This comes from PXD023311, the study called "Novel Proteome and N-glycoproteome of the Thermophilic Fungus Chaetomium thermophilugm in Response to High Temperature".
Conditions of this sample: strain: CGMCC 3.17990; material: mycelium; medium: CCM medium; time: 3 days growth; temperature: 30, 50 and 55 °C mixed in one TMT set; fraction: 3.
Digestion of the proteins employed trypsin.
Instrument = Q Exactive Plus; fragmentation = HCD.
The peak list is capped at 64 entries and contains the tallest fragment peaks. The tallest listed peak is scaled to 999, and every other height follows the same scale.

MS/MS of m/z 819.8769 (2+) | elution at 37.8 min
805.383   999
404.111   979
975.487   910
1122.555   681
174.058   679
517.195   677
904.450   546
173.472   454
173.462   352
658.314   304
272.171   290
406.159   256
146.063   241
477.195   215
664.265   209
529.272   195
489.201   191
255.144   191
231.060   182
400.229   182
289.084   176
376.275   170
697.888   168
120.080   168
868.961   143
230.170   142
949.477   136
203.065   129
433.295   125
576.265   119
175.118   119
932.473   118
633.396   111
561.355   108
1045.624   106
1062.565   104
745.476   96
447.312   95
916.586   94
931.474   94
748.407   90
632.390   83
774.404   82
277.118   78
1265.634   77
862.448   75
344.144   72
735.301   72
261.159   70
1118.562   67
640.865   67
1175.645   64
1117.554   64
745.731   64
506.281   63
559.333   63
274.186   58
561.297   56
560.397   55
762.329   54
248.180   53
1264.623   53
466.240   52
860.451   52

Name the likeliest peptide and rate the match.
[+42.0106]-MDDLFAVFEEQPR
Confidence: 99%

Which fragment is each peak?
{"175.118": "y1 +R", "272.171": "y2 +P", "400.229": "y3 +Q", "529.272": "y4 +E", "658.314": "y5 +E", "805.383": "y6 +F", "904.450": "y7 +V", "975.487": "y8 +A", "1122.555": "y9 +F", "174.058": "b1 +[+42.0106]-M", "289.084": "b2 +D", "404.111": "b3 +D", "517.195": "b4 +L", "664.265": "b5 +F", "735.301": "b6 +A", "255.144": "y2-NH3", "146.063": "a1", "489.201": "a4", "203.065": "int. DD-CO", "231.060": "int. DD", "261.159": "int. LF", "277.118": "int. FE", "344.144": "int. DDL", "406.159": "int. FEE", "120.080": "imm F"}

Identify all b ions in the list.
b1, b2, b3, b4, b5 and b6.

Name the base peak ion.
m/z 805.383 = y6; the last 6 residues (FEEQPR), charge 1+.

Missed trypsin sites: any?
There are none.

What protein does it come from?
ATP dependent RNA helicase (Dob1)-like protein (CTHT_0001850, G0RZ64, Chaetomium thermophilum), residues 1 to 13.